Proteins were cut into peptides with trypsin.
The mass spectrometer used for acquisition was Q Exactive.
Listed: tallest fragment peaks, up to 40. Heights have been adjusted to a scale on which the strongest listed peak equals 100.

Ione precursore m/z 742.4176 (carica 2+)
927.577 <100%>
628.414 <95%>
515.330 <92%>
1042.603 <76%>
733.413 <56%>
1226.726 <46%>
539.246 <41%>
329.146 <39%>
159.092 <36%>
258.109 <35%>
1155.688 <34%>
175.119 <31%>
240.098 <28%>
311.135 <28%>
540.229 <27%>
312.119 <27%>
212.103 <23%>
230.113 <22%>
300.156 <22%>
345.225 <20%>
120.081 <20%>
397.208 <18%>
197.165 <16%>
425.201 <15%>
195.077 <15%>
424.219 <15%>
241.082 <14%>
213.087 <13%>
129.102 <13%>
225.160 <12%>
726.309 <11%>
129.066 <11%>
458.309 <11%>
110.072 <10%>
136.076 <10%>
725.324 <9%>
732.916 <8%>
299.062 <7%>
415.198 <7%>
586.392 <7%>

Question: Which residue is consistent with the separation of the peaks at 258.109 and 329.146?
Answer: The separation is 71.037, consistent with alanine (A) at residue mass 71.037.

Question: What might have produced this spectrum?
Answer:
1. QEALDWLLGLAVR, probability 99%

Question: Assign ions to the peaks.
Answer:
- 159.092: imm(W)
- 175.119: y1
- 230.113: a2
- 240.098: b2-H2O
- 241.082: b2-NH3
- 258.109: b2
- 300.156: internal ALD
- 311.135: b3-H2O
- 312.119: b3-NH3
- 329.146: b3
- 345.225: y3
- 415.198: internal LDW
- 424.219: b4-H2O
- 425.201: b4-NH3
- 458.309: y4
- 515.330: y5
- 539.246: b5-H2O
- 540.229: b5-NH3
- 628.414: y6
- 725.324: b6-H2O
- 726.309: b6-NH3
- 733.413: parent-H2O²⁺
- 927.577: y8
- 1042.603: y9
- 1155.688: y10
- 1226.726: y11

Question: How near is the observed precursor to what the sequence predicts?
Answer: The deviation from the calculated m/z of 742.4170 is +0.8 ppm.

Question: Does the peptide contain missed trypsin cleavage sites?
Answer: No missed sites.